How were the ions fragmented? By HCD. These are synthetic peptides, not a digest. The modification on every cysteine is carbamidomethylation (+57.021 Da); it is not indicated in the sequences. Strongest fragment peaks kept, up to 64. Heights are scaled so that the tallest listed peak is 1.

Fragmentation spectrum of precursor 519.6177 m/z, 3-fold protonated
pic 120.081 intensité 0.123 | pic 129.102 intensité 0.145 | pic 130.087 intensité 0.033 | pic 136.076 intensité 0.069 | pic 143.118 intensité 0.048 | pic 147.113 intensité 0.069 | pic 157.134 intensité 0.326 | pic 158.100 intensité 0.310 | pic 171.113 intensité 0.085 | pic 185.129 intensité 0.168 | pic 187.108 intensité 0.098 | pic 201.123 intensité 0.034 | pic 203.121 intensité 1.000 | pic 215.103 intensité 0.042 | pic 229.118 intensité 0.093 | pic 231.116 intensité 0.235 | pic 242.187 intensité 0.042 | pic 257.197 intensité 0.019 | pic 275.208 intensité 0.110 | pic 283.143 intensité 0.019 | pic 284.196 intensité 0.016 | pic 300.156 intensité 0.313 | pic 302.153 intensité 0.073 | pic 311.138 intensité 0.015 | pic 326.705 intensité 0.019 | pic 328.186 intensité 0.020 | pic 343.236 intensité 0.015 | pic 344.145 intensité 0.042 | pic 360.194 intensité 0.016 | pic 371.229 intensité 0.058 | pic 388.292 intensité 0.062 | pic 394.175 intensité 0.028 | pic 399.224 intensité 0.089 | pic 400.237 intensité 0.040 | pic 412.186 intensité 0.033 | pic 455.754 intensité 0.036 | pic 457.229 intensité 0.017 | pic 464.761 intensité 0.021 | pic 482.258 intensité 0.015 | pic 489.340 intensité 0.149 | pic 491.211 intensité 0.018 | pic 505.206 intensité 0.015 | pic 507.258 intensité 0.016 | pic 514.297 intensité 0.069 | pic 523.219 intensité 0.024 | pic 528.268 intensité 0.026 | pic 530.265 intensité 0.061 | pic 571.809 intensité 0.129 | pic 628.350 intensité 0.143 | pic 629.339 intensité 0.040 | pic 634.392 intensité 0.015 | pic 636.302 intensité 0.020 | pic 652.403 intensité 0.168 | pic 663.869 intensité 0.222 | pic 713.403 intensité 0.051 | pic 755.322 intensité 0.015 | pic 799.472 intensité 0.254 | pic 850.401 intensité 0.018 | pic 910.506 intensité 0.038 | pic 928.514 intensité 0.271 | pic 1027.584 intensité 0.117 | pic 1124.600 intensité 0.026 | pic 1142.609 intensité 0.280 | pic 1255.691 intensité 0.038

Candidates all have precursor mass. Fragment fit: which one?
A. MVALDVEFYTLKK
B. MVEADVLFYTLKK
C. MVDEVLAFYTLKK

A; MVALDVEFYTLKK. b and y ion matches: 22 for A, 11 for B and 11 for C.

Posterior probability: 99%
Annotation: immonium F = 120.081; y1-H2O+ = 129.102; y1-NH3+ = 130.087; immonium Y = 136.076; int. VA-CO = 143.118; y1+ = 147.113; int. AL-CO = 157.134; int. VA = 171.113; int. AL = 185.129; int. DV-CO = 187.108; int. LD-CO = 201.123; a2+ = 203.121; int. DV = 215.103; int. LD = 229.118; b2+ = 231.116; int. LK = 242.187; y2-H2O+ = 257.197; y2+ = 275.208; int. FY-CO = 283.143; int. VAL = 284.196; int. ALD = 300.156; b3+ = 302.153; int. FY = 311.138; y5++ = 326.705; int. LDV = 328.186; int. TLK = 343.236; int. DVE = 344.145; y3+ = 388.292; int. FYT-H2O = 394.175; int. VALD = 399.224; y6++ = 400.237; int. FYT = 412.186; y7-H2O++ = 455.754; int. LDVE = 457.229; y7++ = 464.761; y4+ = 489.340; int. DVEF = 491.211; y8++ = 514.297; b5+ = 530.265; y9++ = 571.809; y10++ = 628.350; b6+ = 629.339; y5-H2O+ = 634.392; y5+ = 652.403; y11++ = 663.869; y12++ = 713.403; y6+ = 799.472; y7-H2O+ = 910.506; y7+ = 928.514; y8+ = 1027.584; y9-H2O+ = 1124.600; y9+ = 1142.609; y10+ = 1255.691